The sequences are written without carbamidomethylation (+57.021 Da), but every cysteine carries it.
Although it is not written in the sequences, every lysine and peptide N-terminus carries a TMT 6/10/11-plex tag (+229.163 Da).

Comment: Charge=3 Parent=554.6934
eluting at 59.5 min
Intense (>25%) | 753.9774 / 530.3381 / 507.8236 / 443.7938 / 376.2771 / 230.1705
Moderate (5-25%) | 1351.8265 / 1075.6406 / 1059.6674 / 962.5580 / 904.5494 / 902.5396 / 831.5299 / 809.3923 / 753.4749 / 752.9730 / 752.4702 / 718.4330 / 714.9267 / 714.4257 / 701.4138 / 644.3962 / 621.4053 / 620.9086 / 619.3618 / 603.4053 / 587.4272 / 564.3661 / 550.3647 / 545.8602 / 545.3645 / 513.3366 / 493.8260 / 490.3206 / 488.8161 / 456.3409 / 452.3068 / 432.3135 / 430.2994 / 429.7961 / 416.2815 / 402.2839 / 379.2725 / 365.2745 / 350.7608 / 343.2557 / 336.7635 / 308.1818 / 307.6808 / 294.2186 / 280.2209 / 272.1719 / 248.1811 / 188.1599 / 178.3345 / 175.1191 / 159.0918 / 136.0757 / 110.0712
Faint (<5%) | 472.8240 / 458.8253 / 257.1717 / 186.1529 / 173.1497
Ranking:
- KLMLDLNK, secure, 99%
Modifications: only the fixed ones
Matched intensity: 38%
Bonds covered: 7 of 7
Protein: Trifunctional enzyme subunit beta, mitochondrial (HADHB, P55084)
Protein positions: 181-188
Protein's organism: Homo sapiens
Measured neutral mass: 1661.058 Da
Peak identities: 376.2771 y1, 490.3206 y2, 603.4053 y3, 718.4330 y4, 962.5580 y6, 1075.6406 y7, 587.4272 b1, 294.2186 b1++, 350.7608 b2++, 416.2815 b3++, 472.8240 b4++, 1059.6674 b5, 530.3381 b5++, 230.1705 tag ion

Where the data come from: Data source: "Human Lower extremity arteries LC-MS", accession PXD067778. This one is from Homo sapiens. Sample details: material: lower extremity artery. Peptides were produced with trypsin as the protease. Fragmentation by HCD; spectra measured on TripleTOF 5600.